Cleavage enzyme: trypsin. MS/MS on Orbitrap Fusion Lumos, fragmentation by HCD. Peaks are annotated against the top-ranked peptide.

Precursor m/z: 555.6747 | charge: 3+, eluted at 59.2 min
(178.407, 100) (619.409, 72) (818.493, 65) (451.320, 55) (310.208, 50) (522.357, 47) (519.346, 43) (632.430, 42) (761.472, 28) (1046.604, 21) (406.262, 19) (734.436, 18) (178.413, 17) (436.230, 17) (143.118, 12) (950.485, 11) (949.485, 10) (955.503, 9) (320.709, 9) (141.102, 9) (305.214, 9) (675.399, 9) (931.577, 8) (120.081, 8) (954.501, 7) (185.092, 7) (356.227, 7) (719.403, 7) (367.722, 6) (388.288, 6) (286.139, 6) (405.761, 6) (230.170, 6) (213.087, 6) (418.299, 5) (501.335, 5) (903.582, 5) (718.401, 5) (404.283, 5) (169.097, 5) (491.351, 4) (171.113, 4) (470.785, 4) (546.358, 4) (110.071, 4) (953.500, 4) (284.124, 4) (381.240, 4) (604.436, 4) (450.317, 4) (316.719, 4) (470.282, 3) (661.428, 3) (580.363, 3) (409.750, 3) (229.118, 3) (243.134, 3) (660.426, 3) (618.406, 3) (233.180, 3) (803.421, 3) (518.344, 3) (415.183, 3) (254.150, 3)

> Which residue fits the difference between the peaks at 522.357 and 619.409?
The observed gap, 97.052, agrees with the residue mass of proline (P), 97.053.

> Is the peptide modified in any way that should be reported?
Yes. Mods: a TMTpro tag on the N-terminus and a TMTpro tag on K10.

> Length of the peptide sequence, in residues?
The peptide has 10 residues.

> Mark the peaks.
451.320: y1, 522.357: y2, 619.409: y3, 310.208: y3^2, 734.436: y4, 367.722: y4^2, 406.262: b1, 519.346: b2, 632.430: b3, 761.472: b4, 818.493: b5, 931.577: b6, 1046.604: b7, 501.335: b2-H2O, 491.351: a2, 604.436: a3, 903.582: a6, 141.102: PA-CO internal, 143.118: GI-CO internal, 169.097: PA internal, 171.113: GI internal, 185.092: DP-CO internal, 213.087: DP internal, 229.118: ID internal, 243.134: LE internal, 284.124: DPA internal, 286.139: GID internal, 415.183: EGID internal, 305.214: intact tag

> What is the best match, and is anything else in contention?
{"(tmtpro)-TILEGIDPAK(tmtpro)": "very strong, 99%"}

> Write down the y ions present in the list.
y1, y2, y3 and y4.

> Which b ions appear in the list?
b1, b2, b3, b4, b5, b6 and b7.

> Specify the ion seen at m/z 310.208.
m/z 310.208 corresponds to y3^2, i.e. the last 3 residues (PAK), charge 2+.

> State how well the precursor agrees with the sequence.
The error is +1.0 ppm, given a calculated m/z of 555.6741.